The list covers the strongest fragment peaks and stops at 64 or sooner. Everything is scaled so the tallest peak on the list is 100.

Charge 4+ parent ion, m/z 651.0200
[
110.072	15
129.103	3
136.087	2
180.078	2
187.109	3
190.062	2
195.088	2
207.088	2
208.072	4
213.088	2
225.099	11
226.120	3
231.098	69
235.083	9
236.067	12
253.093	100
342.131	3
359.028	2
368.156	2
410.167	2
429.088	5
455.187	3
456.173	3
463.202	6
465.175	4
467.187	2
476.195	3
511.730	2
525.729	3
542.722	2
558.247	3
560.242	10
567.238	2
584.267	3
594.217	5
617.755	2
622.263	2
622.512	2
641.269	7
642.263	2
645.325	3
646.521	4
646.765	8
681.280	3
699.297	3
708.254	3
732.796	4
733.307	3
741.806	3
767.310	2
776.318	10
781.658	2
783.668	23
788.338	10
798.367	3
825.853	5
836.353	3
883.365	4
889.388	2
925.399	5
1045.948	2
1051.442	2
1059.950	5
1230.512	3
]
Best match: DHPDENKDVSTEN[Deamidated]GHHFWSHPD, 99%
PTMs: deamidation on N13; Elemental formula: C111H149N33O41; Intensity explained: 84%; Protein match: Sarcoplasmic reticulum histidine-rich calcium-binding protein (HRC, P23327); Taxon: Homo sapiens; Measured neutral mass: 2600.051 Da
Peak assignments:
[
110.072	15 = Imm-H
129.103	3 = ?
136.087	2 = ?
180.078	2 = ?
187.109	3 = internal VS
190.062	2 = ?
195.088	2 = internal GH
207.088	2 = ?
208.072	4 = ?
213.088	2 = y2-H2O
225.099	11 = a2
226.120	3 = ?
231.098	69 = y2
235.083	9 = b2-H2O
236.067	12 = ?
253.093	100 = b2
342.131	3 = internal PDE
359.028	2 = ?
368.156	2 = y3
410.167	2 = b7-NH3 2+
429.088	5 = ?
455.187	3 = y4
456.173	3 = internal PDEN
463.202	6 = y7 2+
465.175	4 = b4
467.187	2 = b8-H2O 2+
476.195	3 = b8 2+
511.730	2 = ?
525.729	3 = b9 2+
542.722	2 = ?
558.247	3 = internal HFWS
560.242	10 = y9 2+
567.238	2 = ?
584.267	3 = internal PDENK
594.217	5 = b5
617.755	2 = y10 2+
622.263	2 = y21 4+
622.512	2 = y21 4+ M+1
641.269	7 = y5
642.263	2 = ?
645.325	3 = ?
646.521	4 = p-H2O 4+
646.765	8 = p-NH3 4+
681.280	3 = ?
699.297	3 = internal PDENKD
708.254	3 = b6
732.796	4 = y12 2+
733.307	3 = ?
741.806	3 = b13 2+
767.310	2 = y13-H2O 2+
776.318	10 = y13 2+
781.658	2 = ?
783.668	23 = y20 3+
788.338	10 = y6
798.367	3 = ?
825.853	5 = y14 2+
836.353	3 = b7
883.365	4 = y15 2+
889.388	2 = ?
925.399	5 = y7
1045.948	2 = ?
1051.442	2 = ?
1059.950	5 = y18-H2O 2+
1230.512	3 = ?
]

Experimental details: This one is from Homo sapiens. The method of fragmentation was HCD.